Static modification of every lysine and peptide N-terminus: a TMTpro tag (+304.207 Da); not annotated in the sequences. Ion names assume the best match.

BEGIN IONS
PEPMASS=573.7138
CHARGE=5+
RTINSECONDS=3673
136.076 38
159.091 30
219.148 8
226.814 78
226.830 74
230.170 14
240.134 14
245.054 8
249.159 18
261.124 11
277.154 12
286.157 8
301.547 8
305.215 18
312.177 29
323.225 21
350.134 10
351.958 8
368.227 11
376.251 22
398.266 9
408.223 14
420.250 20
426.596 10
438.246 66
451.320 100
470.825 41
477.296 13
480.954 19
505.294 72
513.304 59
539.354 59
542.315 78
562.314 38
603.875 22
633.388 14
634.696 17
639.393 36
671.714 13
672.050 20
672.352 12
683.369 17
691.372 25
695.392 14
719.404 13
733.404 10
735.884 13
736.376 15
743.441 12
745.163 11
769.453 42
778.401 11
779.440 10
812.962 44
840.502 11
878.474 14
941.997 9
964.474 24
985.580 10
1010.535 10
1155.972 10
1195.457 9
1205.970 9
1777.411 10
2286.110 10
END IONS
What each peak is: y1 +K 451.320 | y3++ +GK 470.825 | y4++ +H 539.354 | y5++ +E 603.875 | y6++ +A 639.393 | y6+++ 426.596 | y7+++ +Y 480.954 | y8++ +P 769.453 | y8+++ 513.304 | y9++ +S 812.962 | y9+++ 542.315 | b1 +A 376.251 | b2 +E 505.294 | b3 +W 691.372 | b4 +S 778.401 | b6 +GE 964.474 | a2 477.296 | internal YI-CO 249.159 | internal PY 261.124 | internal YI 277.154 | internal GEY 350.134 | immonium Y 136.076 | immonium W 159.091 | tag ion 305.215
Top candidate: AEWSGEYISPYAEHGKK
Confidence: very high
Chemical formula: C113[13C]21H201N25[15N]6O37 | Error: -0.0 ppm | Matched intensity: 53% | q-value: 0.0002 | Measured neutral mass: 2863.533 Da | Residues whose order the peaks leave open: G5-E6, Y7-I8, G15-K16

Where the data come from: Cleaved with trypsin. Measured on Orbitrap Fusion Lumos.